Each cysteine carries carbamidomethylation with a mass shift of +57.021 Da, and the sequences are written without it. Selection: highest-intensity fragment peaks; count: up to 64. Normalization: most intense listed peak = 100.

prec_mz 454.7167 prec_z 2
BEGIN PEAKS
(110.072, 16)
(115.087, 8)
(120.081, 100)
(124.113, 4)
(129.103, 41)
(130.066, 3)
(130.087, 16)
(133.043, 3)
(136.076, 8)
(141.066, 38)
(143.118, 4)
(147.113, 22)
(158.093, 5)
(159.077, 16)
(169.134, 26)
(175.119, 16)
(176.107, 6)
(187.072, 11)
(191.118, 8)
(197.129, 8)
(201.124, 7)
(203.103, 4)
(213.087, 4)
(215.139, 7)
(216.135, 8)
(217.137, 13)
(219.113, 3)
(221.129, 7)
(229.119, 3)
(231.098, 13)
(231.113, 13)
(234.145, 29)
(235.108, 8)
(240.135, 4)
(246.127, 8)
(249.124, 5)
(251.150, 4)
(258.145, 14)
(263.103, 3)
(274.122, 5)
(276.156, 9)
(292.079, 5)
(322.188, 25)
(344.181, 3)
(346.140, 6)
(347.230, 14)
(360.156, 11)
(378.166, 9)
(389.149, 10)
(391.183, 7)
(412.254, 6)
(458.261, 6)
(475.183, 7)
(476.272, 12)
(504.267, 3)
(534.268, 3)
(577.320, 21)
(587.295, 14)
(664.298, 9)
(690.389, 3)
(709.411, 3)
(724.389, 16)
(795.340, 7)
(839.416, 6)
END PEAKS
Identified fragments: 147.113 = y1 +K | 276.156 = y2 +E | 391.183 = y3 +D | 504.267 = y4 +L | 664.298 = y5 +C | 795.340 = y6 +M | 129.103 = y1-H2O | 130.087 = y1-NH3 | 258.145 = y2-H2O | 217.137 = a2 | 133.043 = imm. C(cam)
Proposed peptides: {"IMCLDEK": "90%"}
Modified residues: only the fixed ones
Elemental formula: C37H65N9O13S2
Backbone bonds with an ion: 6 of 6
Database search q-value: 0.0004
From protein: Testis-specific gene 10 protein (Tsga10, Q6NY15)
Residues: 235-241
Taxon: Mus musculus
Precursor neutral mass: 907.419 Da

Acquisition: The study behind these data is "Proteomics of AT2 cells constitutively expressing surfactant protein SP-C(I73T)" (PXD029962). Derived from Mus musculus. Recorded for this sample: strain: C57BL/6J; material: isolated lung alveolar type 2 cells; genotype: wild type (WT/CreERT). Proteolysis: trypsin. The measurements used Q Exactive HF as the mass spectrometer and HCD for fragmentation.